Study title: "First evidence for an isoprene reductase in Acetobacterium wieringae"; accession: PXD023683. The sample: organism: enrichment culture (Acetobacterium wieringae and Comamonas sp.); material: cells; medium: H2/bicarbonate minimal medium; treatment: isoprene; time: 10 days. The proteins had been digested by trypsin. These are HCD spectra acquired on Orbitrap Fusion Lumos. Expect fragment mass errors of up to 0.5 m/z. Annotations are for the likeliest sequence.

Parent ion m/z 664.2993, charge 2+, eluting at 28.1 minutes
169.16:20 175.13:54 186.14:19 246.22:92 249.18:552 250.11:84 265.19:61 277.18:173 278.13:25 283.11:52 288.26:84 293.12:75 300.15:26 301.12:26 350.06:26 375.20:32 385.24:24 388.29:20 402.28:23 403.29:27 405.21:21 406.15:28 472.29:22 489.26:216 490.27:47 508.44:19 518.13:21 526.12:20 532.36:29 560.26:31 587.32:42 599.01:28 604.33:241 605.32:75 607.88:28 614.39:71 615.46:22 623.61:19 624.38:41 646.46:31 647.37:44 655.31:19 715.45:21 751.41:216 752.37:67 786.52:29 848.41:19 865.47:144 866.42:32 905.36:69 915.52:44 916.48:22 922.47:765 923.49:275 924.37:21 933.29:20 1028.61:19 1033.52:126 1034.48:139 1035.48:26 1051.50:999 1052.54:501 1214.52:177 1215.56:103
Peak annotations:
- 175.13: y1
- 246.22: y2
- 249.18: a2
- 277.18: b2
- 375.20: y3
- 388.29: b3-18
- 406.15: b3
- 472.29: y4-17
- 489.26: y4
- 490.27: y4 iso1
- 560.26: b5-17
- 587.32: y5-17
- 604.33: y5
- 605.32: y5 iso1
- 607.88: y10^2
- 751.41: y6
- 752.37: y6 iso1
- 848.41: y7-17
- 865.47: y7
- 866.42: y7 iso1
- 905.36: y8-17
- 922.47: y8
- 923.49: y8 iso1
- 1033.52: y9-18
- 1034.48: y9-17
- 1035.48: y9-17 iso1
- 1051.50: y9
- 1052.54: y9 iso1
- 1214.52: y10
- 1215.56: y10 iso1
Putative IDs:
- LYEGNFDNEAR [99%]
Precursor mass error: +0.0 ppm
Matched intensity: 82%
Backbone bonds with an ion: 10 of 10
Observed mass: 1326.584 Da
Residues whose order the peaks leave open: none